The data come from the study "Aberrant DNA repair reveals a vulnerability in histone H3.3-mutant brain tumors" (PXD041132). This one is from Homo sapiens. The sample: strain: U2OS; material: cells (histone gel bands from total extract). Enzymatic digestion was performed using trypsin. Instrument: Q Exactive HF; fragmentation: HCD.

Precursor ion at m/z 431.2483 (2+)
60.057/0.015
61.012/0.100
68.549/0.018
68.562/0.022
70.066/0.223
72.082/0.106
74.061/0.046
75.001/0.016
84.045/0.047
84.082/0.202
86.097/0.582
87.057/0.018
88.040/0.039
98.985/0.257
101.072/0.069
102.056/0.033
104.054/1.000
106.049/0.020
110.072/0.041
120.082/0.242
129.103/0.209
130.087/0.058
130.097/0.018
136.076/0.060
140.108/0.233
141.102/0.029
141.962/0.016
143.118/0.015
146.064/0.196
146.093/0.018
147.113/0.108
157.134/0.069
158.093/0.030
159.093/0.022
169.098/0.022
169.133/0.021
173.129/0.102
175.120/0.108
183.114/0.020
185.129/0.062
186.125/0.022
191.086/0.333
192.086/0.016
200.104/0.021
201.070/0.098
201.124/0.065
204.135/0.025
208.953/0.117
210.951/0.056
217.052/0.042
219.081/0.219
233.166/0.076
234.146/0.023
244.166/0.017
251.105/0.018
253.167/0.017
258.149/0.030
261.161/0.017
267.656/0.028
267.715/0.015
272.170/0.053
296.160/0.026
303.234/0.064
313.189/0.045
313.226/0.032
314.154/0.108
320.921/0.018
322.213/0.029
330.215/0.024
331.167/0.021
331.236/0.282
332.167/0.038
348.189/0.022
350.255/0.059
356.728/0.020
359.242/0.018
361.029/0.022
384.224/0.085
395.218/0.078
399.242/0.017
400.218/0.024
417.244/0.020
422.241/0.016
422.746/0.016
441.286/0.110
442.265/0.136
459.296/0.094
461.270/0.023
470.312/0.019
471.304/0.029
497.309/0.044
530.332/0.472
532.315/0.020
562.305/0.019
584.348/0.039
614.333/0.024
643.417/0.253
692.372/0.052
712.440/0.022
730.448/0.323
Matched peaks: 147.113 -> y1; 331.236 -> y2; 459.296 -> y3; 530.332 -> y4; 643.417 -> y5; 322.213 -> y5²⁺; 730.448 -> y6; 219.081 -> b2; 332.167 -> b3; 129.103 -> y1-H2O; 130.087 -> y1-NH3; 313.226 -> y2-H2O; 441.286 -> y3-H2O; 442.265 -> y3-NH3; 712.440 -> y6-H2O; 201.070 -> b2-H2O; 314.154 -> b3-H2O; 191.086 -> a2; 422.241 -> parent-H2O²⁺; 157.134 -> int(LA-CO); 173.129 -> int(SL-CO); 183.114 -> int(SL-H2O); 185.129 -> int(LA); 200.104 -> int(AQ); 201.124 -> int(SL); 313.189 -> int(QK[Propionyl]); 384.224 -> int(AQK[Propionyl]); 400.218 -> int(SLAQ); 497.309 -> int(LAQK[Propionyl]); 84.045 -> imm(Q-NH3); 84.082 -> imm(K-NH3); 86.097 -> imm(L/I); 101.072 -> imm(Q); 104.054 -> imm(M); 422.746 -> parent-H2O²⁺ M+1
Rank 1: MSLAQK[Propionyl]K
Chance of being right: 90%
Molecular formula: C37H68N10O11S
Calculated mass: 860.4790 Da
Mass error: +3.6 ppm
Share of listed intensity explained: 63%
Bond coverage: 6 of 6
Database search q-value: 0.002
Source protein: Large ribosomal subunit protein uL18 (RPL5, P46777)
Taxon: Homo sapiens
Stretches of unproven order: none